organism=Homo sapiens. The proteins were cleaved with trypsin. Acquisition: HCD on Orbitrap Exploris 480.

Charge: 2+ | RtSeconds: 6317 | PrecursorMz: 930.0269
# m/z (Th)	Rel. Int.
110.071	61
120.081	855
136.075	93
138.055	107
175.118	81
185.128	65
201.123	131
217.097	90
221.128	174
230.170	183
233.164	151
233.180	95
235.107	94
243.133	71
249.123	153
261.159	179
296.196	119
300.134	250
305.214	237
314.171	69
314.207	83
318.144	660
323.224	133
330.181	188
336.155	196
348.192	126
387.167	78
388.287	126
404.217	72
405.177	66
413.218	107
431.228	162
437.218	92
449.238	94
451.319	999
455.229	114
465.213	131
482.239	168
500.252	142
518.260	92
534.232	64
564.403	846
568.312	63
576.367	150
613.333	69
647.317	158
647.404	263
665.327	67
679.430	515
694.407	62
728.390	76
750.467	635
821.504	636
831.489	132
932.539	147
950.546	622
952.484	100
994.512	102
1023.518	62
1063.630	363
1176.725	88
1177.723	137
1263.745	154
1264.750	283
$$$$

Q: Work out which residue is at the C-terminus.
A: K, that is, lysine.

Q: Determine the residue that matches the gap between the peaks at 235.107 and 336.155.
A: Peak-to-peak difference 101.048; matches threonine (T), residue mass 101.048.

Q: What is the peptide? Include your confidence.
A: FSTFLSLLEAADLK[TMTpro]
ID confidence: 99%
Other possibilities: none close

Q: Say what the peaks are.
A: imm. F 120.081, internal-LS 201.123, b2-H2O 217.097, internal-TF-CO 221.128, internal-FL-CO 233.164, b2 235.107, internal-LE 243.133, internal-TF 249.123, internal-FL 261.159, internal-LSL-H2O 296.196, cleaved tag 305.214, internal-LEA 314.171, internal-LSL 314.207, b3-H2O 318.144, internal-FLS-H2O 330.181, b3 336.155, internal-FLS 348.192, internal-STFL 449.238, y1 451.319, b4-H2O 465.213, y2 564.403, b6-H2O 665.327, y3 679.430, y4 750.467, y5 821.504, y6-H2O 932.539, y6 950.546, y7 1063.630, y8 1176.725, y9 1263.745